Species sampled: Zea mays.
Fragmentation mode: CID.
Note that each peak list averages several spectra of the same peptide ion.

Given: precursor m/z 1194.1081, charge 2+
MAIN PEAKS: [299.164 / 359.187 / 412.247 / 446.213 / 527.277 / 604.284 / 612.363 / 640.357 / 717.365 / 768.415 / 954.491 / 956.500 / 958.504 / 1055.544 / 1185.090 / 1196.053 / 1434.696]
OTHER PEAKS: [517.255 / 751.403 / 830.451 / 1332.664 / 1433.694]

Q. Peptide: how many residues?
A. Number of residues: 22.

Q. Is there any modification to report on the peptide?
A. No reportable modification.

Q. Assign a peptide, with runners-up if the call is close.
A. NAILDLQWTTDGTQIISASPDK (prob. 0.99)

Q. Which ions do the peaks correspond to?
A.
359.187: y3
446.213: y4
517.255: y5
604.284: y6
717.365: y7
830.451: y8
958.504: y9
1433.694: y14
299.164: b3
412.247: b4
527.277: b5
640.357: b6
768.415: b7
954.491: b8
1055.544: b9
612.363: a6
1185.090: prec-H2O 2+
1434.696: y14 iso1

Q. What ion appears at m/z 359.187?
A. The ion observed at m/z 359.187 is y3. It represents the last 3 residues (PDK), charge 1+.

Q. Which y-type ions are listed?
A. y3, y4, y5, y6, y7, y8, y9 and y14.

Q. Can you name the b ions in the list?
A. b3, b4, b5, b6, b7, b8 and b9.